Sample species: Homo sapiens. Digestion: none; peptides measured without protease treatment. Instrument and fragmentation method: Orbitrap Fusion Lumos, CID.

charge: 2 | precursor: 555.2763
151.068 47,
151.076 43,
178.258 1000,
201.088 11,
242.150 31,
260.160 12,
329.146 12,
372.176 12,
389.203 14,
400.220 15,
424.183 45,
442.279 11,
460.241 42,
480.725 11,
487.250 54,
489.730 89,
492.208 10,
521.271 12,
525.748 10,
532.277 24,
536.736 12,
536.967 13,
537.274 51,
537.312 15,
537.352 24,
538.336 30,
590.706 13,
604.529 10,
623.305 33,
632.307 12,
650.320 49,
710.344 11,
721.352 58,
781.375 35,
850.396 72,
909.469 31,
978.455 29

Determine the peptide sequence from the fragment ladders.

The precursor, m/z 555.2763 with charge state 2+, has neutral mass 1108.538 Da.

In the y series, reading runs from the C-terminus and begins at water plus a proton (19.018):
y2 260.160: +241.142 = possibly L/I + Q
y3 389.203: +129.043 = E
y4 460.241: +71.038 = A
y5 623.305: +163.064 = Y
y6 710.344: +87.039 = S
y7 781.375: +71.031 = A
y8 909.469: +128.094 = K
Remaining mass between the last y ion and MH+: 200.08 = possibly A + E, or C + P

b ladder, read from the N-terminal end, beginning with a proton (1.007):
b2 201.088: +200.081 = possibly A + E, or C + P
b4 400.220: +199.132 = possibly A + K
b5 487.250: +87.030 = S
b6 650.320: +163.070 = Y
b7 721.352: +71.032 = A
b8 850.396: +129.044 = E
b9 978.455: +128.059 = Q
From the last b ion to the whole peptide (MH+ - H2O): 113.08 = L/I

That gives <gap 200.081>KASYAEQL; these steps do not settle the rest. Any L could be I.

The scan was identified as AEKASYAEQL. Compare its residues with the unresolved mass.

200.081: AE, 200.080 by calculation
Its calculated mass is 1108.540 Da, and the precursor gives 1108.538.

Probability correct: 99%
Assigned peaks: [(201.088, "b2"), (242.150, "y2-H2O"), (260.160, "y2"), (329.146, "int(AEQ)"), (372.176, "y3-NH3"), (389.203, "y3"), (400.220, "b4"), (460.241, "y4"), (480.725, "b9-H2O++"), (487.250, "b5"), (489.730, "b9++"), (492.208, "int(YAEQ)"), (623.305, "y5"), (632.307, "b6-H2O"), (650.320, "b6"), (710.344, "y6"), (721.352, "b7"), (781.375, "y7"), (850.396, "b8"), (909.469, "y8"), (978.455, "b9")]